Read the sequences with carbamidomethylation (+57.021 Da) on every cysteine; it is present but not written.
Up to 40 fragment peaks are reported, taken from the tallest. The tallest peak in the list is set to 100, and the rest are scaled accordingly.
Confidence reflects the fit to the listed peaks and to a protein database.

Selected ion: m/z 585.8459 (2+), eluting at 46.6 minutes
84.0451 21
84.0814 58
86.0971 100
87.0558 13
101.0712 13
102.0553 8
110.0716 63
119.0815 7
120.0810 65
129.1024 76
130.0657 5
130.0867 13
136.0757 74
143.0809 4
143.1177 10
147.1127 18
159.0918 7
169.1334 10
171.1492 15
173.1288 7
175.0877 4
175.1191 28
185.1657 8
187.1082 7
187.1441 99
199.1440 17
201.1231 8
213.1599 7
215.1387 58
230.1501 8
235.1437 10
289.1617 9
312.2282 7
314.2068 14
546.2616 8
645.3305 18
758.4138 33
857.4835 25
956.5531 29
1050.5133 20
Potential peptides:
1. TIVVLVQENR (confident, 99%)
Modified residues: none
Chemical formula: C51H91N15O16
Precursor error: +0.4 ppm
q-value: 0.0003
Peak annotations: y1 at 175.1191, y2 at 289.1617, y4 at 546.2616, y5 at 645.3305, y6 at 758.4138, y7 at 857.4835, y8 at 956.5531, b2 at 215.1387, b3 at 314.2068, a2 at 187.1441, VV-28 internal at 171.1492, IV-28 internal at 185.1657, VV internal at 199.1440, IV internal at 213.1599, IVV internal at 312.2282, imm. E-18 at 84.0451, imm. L/I at 86.0971, imm. N at 87.0558, imm. Q at 101.0712, imm. E at 102.0553

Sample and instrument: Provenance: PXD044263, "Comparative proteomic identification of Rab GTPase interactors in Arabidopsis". The sample derives from Arabidopsis thaliana. Sample conditions: strain: Col-0; material: roots; treatment: naphthyl acetic acid; dose: 5 µM; time: 3 days after treatment (17 days growth); medium: 0.3x Murashige and Skoog, 1% sucrose, liquid; extract: anti-GFP co-immunoprecipitation of crosslinked microsomes. Peptides were produced with trypsin as the protease. The data come from Q Exactive.